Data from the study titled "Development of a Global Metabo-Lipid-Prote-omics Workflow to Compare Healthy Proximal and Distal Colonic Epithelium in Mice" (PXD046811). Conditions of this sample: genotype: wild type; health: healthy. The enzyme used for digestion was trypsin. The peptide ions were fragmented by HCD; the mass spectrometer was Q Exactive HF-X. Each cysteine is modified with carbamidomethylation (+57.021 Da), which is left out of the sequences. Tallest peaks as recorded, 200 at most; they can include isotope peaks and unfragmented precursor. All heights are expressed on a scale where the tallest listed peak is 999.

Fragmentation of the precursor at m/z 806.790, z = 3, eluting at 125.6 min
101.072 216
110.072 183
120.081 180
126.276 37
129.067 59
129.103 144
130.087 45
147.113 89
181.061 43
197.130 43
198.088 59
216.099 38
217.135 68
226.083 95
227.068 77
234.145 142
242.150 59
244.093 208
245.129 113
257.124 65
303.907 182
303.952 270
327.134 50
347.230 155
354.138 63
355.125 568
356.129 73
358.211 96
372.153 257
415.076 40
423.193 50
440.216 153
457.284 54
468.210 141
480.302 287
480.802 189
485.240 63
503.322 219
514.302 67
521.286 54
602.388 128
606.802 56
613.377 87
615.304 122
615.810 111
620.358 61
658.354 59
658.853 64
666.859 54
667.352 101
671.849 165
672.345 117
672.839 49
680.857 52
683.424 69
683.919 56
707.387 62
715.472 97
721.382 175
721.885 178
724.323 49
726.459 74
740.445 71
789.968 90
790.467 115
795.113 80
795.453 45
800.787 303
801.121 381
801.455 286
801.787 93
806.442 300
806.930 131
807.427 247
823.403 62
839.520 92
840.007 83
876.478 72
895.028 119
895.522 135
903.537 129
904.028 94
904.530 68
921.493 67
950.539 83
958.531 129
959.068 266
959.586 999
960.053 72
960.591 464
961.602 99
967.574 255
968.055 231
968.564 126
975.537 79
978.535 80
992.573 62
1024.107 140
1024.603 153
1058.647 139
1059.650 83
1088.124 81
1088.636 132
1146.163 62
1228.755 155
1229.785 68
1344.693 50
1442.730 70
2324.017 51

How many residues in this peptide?
Length: 22 residues.

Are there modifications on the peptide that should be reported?
No modifications to list.

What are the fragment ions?
m/z 101.072: a1
m/z 110.072: imm(H)
m/z 120.081: imm(F)
m/z 129.103: y1-18
m/z 130.087: y1-17
m/z 147.113: y1
m/z 197.130: int VP
m/z 216.099: a2
m/z 217.135: int PF-28
m/z 226.083: b2-18
m/z 227.068: b2-17
m/z 234.145: y2
m/z 242.150: int QI
m/z 244.093: b2
m/z 245.129: int PF
m/z 257.124: int QQ
m/z 347.230: y3
m/z 354.138: b3-18
m/z 355.125: b3-17
m/z 356.129: b3-17 M+1
m/z 358.211: int PFL
m/z 372.153: b3
m/z 457.284: int LVPF
m/z 468.210: b4-17
m/z 480.302: y9^2
m/z 480.802: y9^2 M+1
m/z 485.240: b4
m/z 503.322: y5
m/z 514.302: int PFLVG
m/z 602.388: y6
m/z 615.304: b11-18^2
m/z 615.810: b11-18^2 M+1
m/z 671.849: b12-18^2
m/z 672.345: b12-18^2 M+1
m/z 680.857: b12^2
m/z 683.424: y13^2
m/z 715.472: y7
m/z 721.382: b13-18^2
m/z 721.885: b13-17^2
m/z 724.323: b6-17
m/z 740.445: y14^2
m/z 789.968: y15^2
m/z 790.467: y15^2 M+1
m/z 800.787: prec-18^3
m/z 801.121: prec-18^3 M+1
m/z 801.455: prec-18^3 M+2
m/z 801.787: prec-18^3 M+3
m/z 823.403: b7-17
m/z 839.520: y16^2
m/z 895.028: y17-17^2
m/z 895.522: y17-17^2 M+1
m/z 903.537: y17^2
m/z 921.493: b8-18
m/z 958.531: b17^2
m/z 959.068: y18-17^2
m/z 959.586: y9
m/z 960.591: y9 M+1
m/z 961.602: y9 M+2
m/z 967.574: y18^2
m/z 978.535: b18-17^2
m/z 1024.107: y19^2
m/z 1024.603: y19^2 M+1
m/z 1058.647: y10
m/z 1059.650: y10 M+1
m/z 1088.124: y20^2
m/z 1228.755: y12
m/z 1442.730: b13-17

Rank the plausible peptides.
QDQIQQVVNHGLVPFLVGVLSK
P(correct): 99%

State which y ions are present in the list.
y1, y2, y3, y5, y6, y7, y9, y10, y12, y13, y14, y15, y16, y17, y18, y19 and y20.

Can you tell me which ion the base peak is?
m/z 959.586 is assigned as y9, that is, the last 9 residues (PFLVGVLSK), charge 1+.

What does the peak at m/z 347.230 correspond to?
At m/z 347.230: y3, corresponding to the last 3 residues (LSK), charge 1+.

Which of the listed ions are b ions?
b2, b3, b4, b12 and b17.